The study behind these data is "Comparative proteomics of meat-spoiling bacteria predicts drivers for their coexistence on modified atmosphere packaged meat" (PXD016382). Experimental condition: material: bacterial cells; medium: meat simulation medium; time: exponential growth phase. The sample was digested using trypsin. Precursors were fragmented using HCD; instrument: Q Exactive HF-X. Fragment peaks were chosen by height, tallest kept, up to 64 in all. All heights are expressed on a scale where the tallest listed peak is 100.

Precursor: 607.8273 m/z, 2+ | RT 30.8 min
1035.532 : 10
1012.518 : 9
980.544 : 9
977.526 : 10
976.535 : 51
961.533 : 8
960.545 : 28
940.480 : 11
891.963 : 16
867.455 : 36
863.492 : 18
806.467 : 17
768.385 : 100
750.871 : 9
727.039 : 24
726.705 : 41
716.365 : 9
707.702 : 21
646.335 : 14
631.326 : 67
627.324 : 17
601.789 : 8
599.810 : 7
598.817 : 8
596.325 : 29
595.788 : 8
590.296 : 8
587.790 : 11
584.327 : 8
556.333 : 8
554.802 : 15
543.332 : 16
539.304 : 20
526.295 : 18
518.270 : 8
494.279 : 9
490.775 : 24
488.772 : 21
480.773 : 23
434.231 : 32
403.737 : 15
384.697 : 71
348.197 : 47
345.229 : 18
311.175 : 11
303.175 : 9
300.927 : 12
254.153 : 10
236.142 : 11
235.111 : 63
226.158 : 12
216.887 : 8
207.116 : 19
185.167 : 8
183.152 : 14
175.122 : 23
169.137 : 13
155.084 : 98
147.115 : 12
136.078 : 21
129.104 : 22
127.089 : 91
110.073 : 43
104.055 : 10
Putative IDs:
* YAIVHGNDAVR, 0.99
Monoisotopic mass: 1213.6204 Da | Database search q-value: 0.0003 | Protein: Fatty acid-binding protein DegV (BTBSAS_20165, A0A1D2LSL7) | Residues: 544-554 | Measured neutral mass: 1213.640 Da | Order not shown by the fragments: G6-D8, A9-V10
Peak identities: 175.122 is y1 +R; 345.229 is y3 +AV; 631.326 is y6 +GND; 768.385 is y7 +H; 384.697 is y7++; 867.455 is y8 +V; 434.231 is y8++; 980.544 is y9 +I; 490.775 is y9++; 526.295 is y10++ +A; 235.111 is b2 +YA; 348.197 is b3 +I; 584.327 is b5 +VH; 207.116 is a2; 556.333 is a5; 598.817 is parent-H2O++; 110.073 is immonium H; 136.078 is immonium Y